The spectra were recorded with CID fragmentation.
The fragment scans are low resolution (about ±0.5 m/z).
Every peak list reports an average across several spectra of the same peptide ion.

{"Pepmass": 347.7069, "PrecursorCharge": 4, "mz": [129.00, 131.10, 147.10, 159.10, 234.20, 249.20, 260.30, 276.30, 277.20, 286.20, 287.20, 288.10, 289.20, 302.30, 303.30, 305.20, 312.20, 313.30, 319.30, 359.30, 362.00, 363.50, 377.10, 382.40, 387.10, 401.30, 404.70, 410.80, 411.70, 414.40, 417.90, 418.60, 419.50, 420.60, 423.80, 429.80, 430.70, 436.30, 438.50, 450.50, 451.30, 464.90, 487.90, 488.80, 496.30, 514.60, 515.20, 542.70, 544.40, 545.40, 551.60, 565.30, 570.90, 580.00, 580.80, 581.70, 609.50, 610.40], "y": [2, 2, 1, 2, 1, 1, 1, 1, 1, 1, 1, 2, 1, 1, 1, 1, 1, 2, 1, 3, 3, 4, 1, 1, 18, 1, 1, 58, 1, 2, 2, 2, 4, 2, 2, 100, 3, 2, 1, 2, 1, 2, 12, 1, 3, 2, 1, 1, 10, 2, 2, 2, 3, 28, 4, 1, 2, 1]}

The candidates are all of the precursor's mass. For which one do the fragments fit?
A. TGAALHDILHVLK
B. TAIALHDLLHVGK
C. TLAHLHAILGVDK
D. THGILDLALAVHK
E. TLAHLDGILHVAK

Result: A, TGAALHDILHVLK.

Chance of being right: 99%
Assigned peaks:
mz,ion
159.10,b2
359.30,y3
362.00,y6(2+)
363.50,y9(3+)
387.10,y10(3+)
410.80,y11(3+)
419.50,y7(2+)
429.80,y12(3+)
487.90,y8(2+)
496.30,y4
544.40,y9(2+)
570.90,y10-H2O(2+)
580.00,y10(2+)